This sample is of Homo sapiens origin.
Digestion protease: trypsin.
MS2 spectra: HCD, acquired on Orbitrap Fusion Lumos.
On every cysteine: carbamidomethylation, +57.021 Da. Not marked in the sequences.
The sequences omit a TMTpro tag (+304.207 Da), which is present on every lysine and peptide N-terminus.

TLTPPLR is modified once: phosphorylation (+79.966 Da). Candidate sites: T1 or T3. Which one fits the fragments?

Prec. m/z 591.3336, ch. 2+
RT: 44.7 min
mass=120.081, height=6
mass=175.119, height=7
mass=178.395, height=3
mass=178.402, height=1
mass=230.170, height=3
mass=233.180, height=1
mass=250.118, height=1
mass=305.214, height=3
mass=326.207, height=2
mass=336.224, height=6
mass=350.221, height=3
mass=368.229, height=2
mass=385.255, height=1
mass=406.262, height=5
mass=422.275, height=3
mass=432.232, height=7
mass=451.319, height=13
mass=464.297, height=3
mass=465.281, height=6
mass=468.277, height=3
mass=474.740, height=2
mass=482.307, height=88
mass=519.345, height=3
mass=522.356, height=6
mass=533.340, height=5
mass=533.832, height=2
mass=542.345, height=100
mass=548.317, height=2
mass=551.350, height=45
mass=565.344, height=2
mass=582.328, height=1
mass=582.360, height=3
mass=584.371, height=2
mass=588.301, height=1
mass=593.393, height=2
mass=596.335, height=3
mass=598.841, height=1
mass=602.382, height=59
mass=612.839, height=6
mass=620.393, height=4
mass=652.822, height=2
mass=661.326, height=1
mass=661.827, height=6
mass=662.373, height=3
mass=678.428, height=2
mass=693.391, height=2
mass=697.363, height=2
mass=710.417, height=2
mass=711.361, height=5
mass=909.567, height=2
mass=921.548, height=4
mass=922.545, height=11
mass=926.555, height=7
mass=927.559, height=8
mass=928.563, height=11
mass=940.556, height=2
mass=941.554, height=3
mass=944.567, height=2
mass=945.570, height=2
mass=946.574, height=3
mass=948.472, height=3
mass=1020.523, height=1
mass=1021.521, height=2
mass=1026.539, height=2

The site of modification is T3; the peptide is TLT(+79.97)PPLR. The evidence from b1+ at 406.262 and b2+ at 519.345 fits T3 and not T1.

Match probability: 99%
Fragment annotation:
y1+ +R	175.12
y3+ +PL	385.26
y4+ +P	482.31
b1+ +T	406.26
b2+ +L	519.35
y3-NH3+	368.23
y4-H2O+	464.30
y4-NH3+	465.28
y5-H3PO4+	565.34
y6-H3PO4+	678.43
b3-H3PO4+	602.38
b6-H3PO4+	909.57
parent-H3PO4++	542.35
parent-H2O++	582.33
tag ion	305.21